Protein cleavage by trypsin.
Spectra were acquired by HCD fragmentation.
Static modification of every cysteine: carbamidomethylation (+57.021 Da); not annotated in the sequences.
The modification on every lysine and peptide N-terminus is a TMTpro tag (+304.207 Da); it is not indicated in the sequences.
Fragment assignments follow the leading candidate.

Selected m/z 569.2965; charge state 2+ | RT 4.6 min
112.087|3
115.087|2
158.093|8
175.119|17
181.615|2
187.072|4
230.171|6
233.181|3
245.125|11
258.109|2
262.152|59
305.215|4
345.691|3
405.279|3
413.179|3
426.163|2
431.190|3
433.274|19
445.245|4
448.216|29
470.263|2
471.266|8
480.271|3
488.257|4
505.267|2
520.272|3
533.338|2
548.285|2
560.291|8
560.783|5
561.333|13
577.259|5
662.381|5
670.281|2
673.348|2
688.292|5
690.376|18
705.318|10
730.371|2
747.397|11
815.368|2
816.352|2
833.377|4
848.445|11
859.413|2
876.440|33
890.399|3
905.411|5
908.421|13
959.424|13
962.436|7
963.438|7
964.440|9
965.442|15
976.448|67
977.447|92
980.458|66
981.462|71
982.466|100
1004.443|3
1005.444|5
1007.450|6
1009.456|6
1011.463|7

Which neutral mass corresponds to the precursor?
1136.578 Da, the result of (m/z minus 1.00728) times 2.

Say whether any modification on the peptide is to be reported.
No modification to report.

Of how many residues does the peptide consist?
7 residues in total.

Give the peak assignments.
112.09 is Imm-R-NH3, 158.09 is y1-NH3, 175.12 is y1, 245.13 is y2-NH3, 262.15 is y2, 305.22 is intact tag, 405.28 is a1, 431.19 is y4-NH3, 433.27 is b1, 448.22 is y4, 533.34 is a2, 560.29 is prec-H2O^2, 560.78 is prec-NH3^2, 561.33 is b2, 577.26 is y5, 662.38 is a3, 673.35 is b3-NH3, 688.29 is y6-NH3, 690.38 is b3, 705.32 is y6, 730.37 is b4-NH3, 747.40 is b4, 848.45 is a5, 859.41 is b5-NH3, 876.44 is b5

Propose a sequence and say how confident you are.
#1 QQEGESR (prob. 0.99)

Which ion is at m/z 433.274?
Identity of m/z 433.274: b1 - the first residue (Q), charge 1+.

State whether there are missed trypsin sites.
Missed sites: 0.

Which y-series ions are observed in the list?
y1, y2, y4, y5 and y6.

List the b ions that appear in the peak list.
b1, b2, b3, b4 and b5.